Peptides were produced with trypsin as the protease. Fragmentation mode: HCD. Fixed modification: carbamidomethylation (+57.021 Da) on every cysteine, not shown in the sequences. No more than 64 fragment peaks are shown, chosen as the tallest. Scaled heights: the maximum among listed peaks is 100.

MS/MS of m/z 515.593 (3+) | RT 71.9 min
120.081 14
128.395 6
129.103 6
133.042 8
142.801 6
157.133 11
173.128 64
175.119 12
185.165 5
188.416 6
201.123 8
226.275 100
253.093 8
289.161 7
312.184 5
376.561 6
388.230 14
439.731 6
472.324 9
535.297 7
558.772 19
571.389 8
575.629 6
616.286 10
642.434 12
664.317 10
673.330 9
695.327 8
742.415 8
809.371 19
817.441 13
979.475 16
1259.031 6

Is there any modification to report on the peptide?
No modification to report.

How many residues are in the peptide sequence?
Length: 13 residues.

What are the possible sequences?
SIIDHGINCFVNR (confidence 99%)

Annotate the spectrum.
175.119 = y1; 289.161 = y2; 388.230 = y3; 535.297 = y4; 695.327 = y5; 809.371 = y6; 979.475 = y8; 558.772 = y9(2+); 616.286 = y10(2+); 201.123 = b2; 664.317 = y11-NH3(2+); 173.128 = a2; 253.093 = int(DH); 120.081 = immonium F; 133.042 = immonium C(cam)

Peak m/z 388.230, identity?
The ion observed at m/z 388.230 is y3. It represents the last 3 residues (VNR), charge 1+.

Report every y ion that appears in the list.
y1, y2, y3, y4, y5, y6, y8, y9 and y10.

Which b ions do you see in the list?
b2.

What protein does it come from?
CCT-beta (CHLRE_09g416750v5, A0A2K3DG23, Chlamydomonas reinhardtii), residues 277 to 289.